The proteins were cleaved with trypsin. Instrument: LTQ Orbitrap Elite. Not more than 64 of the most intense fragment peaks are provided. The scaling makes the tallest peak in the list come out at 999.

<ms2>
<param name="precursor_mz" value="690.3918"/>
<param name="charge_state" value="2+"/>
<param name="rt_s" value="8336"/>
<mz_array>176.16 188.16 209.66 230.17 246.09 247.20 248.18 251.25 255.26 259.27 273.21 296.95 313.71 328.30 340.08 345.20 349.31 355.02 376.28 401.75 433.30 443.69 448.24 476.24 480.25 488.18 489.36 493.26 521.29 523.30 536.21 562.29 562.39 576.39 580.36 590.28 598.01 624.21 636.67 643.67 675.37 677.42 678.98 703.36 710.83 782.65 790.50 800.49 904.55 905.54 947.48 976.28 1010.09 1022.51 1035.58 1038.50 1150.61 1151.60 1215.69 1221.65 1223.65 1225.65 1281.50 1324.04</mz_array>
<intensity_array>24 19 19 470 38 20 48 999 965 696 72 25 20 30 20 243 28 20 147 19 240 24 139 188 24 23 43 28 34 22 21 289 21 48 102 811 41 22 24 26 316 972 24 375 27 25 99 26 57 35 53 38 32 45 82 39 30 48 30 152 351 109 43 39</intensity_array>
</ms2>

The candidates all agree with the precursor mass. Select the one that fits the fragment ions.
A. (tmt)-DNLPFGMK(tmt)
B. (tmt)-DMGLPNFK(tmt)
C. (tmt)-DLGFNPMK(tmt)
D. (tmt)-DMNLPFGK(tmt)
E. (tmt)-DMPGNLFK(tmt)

D; (tmt)-DMNLPFGK(tmt). The b and y ions that match come to 3 for A, 5 for B, 3 for C, 12 for D and 5 for E.

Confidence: 99%
Peak identities:
230.17 tag ion
246.09 internal MN
345.20 b1
376.28 y1
433.30 y2
448.24 a2
476.24 b2
562.29 a3
580.36 y3
590.28 b3
675.37 a4
677.42 y4
703.36 b4
790.50 y5
904.55 y6
947.48 b6
1035.58 y7